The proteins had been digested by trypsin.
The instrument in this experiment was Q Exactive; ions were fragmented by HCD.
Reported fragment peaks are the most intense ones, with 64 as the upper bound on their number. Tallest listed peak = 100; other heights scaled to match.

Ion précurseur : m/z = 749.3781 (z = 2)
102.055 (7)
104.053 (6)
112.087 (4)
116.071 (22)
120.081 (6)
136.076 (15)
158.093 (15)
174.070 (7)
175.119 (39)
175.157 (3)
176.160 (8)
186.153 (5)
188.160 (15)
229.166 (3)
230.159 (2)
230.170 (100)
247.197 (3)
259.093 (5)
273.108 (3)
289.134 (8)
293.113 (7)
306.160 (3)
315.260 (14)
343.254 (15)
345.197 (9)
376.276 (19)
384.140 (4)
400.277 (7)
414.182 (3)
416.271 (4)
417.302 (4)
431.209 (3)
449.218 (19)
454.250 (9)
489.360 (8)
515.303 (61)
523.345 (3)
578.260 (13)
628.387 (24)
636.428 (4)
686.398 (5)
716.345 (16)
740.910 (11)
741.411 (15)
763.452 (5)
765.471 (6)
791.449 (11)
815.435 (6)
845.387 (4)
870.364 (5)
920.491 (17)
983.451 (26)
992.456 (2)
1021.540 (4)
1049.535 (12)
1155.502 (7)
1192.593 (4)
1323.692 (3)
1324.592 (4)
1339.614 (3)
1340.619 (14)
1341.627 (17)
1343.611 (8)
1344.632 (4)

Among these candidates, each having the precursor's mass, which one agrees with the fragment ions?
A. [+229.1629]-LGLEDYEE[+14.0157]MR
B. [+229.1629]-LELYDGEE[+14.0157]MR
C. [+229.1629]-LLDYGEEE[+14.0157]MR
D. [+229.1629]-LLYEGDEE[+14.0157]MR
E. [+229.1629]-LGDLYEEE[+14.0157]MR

Select E ([+229.1629]-LGDLYEEE[+14.0157]MR). The b and y ion matches total 10 for A, 9 for B, 10 for C, 9 for D and 15 for E.

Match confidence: probable, 90%
Ions assigned: 175.119 -> y_1; 306.160 -> y_2; 449.218 -> y_3; 578.260 -> y_4; 870.364 -> y_6; 983.451 -> y_7; 1155.502 -> y_9; 343.254 -> b_1; 400.277 -> b_2; 515.303 -> b_3; 628.387 -> b_4; 791.449 -> b_5; 920.491 -> b_6; 1049.535 -> b_7; 1192.593 -> b_8; 158.093 -> y_1-NH3; 289.134 -> y_2-NH3; 431.209 -> y_3-H2O; 315.260 -> a_1; 763.452 -> a_5; 1021.540 -> a_7; 259.093 -> internal EE; 273.108 -> internal EE[+14.0157]; 293.113 -> internal YE; 102.055 -> immonium E; 104.053 -> immonium M; 112.087 -> immonium R-NH3; 136.076 -> immonium Y; 230.170 -> intact tag